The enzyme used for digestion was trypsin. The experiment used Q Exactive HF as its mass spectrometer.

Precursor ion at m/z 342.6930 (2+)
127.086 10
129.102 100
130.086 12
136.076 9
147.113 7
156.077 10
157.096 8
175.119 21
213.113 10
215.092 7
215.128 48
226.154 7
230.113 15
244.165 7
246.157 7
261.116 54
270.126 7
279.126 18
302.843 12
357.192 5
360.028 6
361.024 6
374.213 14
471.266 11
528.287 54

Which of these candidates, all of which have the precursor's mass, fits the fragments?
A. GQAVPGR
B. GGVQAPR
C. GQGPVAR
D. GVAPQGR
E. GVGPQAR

Selected: E, GVGPQAR. Matched b and y ions per candidate: 1 for A, 2 for B, 2 for C, 3 for D and 6 for E.

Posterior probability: 99%
Ion assignments: 129.102 [a2] | 528.287 [y5] | 175.119 [y1] | 374.213 [y3] | 471.266 [y4] | 157.096 [b2] | 246.157 [y2] | 357.192 [y3-NH3]